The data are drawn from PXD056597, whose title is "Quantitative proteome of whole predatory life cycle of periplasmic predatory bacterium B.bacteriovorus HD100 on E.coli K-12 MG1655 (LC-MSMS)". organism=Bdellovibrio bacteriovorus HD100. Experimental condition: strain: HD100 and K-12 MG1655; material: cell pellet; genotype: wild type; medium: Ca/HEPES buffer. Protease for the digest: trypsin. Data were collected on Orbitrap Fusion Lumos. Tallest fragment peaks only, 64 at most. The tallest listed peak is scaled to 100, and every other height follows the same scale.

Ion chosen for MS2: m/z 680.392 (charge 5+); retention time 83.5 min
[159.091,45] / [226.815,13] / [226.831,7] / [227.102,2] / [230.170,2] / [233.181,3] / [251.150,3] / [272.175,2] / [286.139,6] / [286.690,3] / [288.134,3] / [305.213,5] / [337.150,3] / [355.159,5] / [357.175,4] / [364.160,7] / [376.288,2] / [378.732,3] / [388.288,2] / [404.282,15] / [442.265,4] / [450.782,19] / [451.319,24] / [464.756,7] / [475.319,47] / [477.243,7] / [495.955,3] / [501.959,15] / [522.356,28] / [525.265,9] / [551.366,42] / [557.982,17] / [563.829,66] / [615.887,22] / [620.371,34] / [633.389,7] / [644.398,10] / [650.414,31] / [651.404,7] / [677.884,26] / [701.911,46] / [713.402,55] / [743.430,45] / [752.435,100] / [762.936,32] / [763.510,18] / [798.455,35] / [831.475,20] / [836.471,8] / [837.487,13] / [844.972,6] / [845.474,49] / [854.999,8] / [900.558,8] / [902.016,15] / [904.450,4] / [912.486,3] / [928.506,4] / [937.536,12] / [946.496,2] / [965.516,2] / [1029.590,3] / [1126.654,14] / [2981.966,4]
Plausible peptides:
- (tmtpro)-VAPPK(tmtpro)EGDTWLAVADLPEHLQAK(tmtpro) 99%
Backbone bonds with an ion: 19 of 22
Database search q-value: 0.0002
Organism: Bdellovibrio bacteriovorus
Order not fixed by the main ion series: P3-K5, H19-L20
Marked peaks: {"451.319": "y1", "522.356": "y2", "650.414": "y3", "900.558": "y5", "450.782": "y5^2", "1029.590": "y6", "1126.654": "y7", "563.829": "y7^2", "620.371": "y8^2", "677.884": "y9^2", "713.402": "y10^2", "762.936": "y11^2", "798.455": "y12^2", "854.999": "y13^2", "404.282": "b1", "475.319": "b2", "551.366": "b5^2", "615.887": "b6^2", "644.398": "b7^2", "701.911": "b8^2", "752.435": "b9^2", "845.474": "b10^2", "902.016": "b11^2", "937.536": "b12^2", "633.389": "y3-17", "442.265": "y5-17^2", "743.430": "b9-18^2", "836.471": "b10-18^2", "376.288": "a1", "227.102": "internal PE", "251.150": "internal HL", "286.139": "internal VAD", "288.134": "internal TW", "357.175": "internal AVAD", "364.160": "internal PEH", "477.243": "internal LPEH", "928.506": "internal PPK(tmtpro)EGD", "159.091": "immonium W", "305.213": "tag ion"}